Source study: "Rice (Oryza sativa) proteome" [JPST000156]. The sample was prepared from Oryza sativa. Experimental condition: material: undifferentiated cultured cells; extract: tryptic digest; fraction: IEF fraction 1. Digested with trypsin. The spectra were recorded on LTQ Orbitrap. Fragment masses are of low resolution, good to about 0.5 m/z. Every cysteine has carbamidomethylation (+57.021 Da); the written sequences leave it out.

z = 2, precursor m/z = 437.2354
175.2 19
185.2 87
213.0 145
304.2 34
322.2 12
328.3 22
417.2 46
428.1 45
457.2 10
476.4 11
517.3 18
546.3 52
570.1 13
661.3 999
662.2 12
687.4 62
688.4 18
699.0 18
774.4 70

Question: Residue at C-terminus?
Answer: Arginine, i.e. R.

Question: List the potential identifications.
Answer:
#1 VLDELER	99%

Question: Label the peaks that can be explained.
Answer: 175.2 y1; 185.2 a2; 213.0 b2; 304.2 y2; 328.3 b3; 417.2 y3; 428.1 prec-H2O^2; 457.2 b4; 546.3 y4; 661.3 y5; 662.2 y5 13C; 774.4 y6

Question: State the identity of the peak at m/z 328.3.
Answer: m/z 328.3: b3, the first 3 residues (VLD), charge 1+.

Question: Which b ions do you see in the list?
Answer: b2, b3 and b4.

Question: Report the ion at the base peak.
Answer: The peak at m/z 661.3 comes from y5, that is, the last 5 residues (DELER), charge 1+.